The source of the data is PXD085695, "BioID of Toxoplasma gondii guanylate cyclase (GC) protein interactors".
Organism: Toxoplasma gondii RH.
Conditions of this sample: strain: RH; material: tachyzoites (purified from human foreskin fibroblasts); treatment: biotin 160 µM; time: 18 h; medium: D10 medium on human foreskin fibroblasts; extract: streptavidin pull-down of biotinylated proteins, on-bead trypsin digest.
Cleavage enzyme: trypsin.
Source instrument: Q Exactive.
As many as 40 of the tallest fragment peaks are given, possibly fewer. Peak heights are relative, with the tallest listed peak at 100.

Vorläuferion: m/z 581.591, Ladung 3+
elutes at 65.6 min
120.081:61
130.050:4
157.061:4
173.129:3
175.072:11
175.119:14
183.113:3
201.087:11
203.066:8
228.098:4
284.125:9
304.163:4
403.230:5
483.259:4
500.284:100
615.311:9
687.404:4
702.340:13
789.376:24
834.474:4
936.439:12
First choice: DSVSSAEMFSSDPVER 99%
Molecular formula: C71H111N19O30S | Calculated mass: 1741.7465 Da | Bond coverage: 9 of 15 | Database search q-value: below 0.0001 | Observed mass: 1741.751 Da | Order taken from the database: D1-S2, V3-M8
Interpreted peaks: immonium F = 120.081, a2 = 175.072, y1 = 175.119, AE internal = 201.087, b2 = 203.066, b3-H2O = 284.125, y2 = 304.163, y3 = 403.230, y4-NH3 = 483.259, y4 = 500.284, y5 = 615.311, y6 = 702.340, y7 = 789.376, y8 = 936.439